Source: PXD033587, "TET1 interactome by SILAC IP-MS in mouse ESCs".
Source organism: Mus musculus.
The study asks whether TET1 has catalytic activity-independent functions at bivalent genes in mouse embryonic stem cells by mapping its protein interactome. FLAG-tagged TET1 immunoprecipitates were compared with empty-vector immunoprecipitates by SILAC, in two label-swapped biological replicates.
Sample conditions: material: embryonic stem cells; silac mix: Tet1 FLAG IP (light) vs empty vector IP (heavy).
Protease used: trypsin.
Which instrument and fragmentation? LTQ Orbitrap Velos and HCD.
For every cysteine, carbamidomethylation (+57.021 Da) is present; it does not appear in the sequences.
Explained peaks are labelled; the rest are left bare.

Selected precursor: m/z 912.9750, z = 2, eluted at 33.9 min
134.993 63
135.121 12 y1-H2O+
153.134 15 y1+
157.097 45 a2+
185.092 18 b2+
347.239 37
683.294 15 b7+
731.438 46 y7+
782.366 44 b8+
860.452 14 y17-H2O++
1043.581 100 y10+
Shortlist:
#1 SPPDQSAVPNTPPSTPVK[Label:13C(6)] 90%
Modifications: a heavy SILAC label on K18
Molecular formula: C73[13C]6H127N21O28
Precursor mass error: -0.3 ppm
Intensity explained: 76%
Backbone bonds with an ion: 5 of 17
Measured neutral mass: 1823.935 Da
Residues whose order the peaks leave open: S1-P2, P3-A7, P9-T11, P12-V17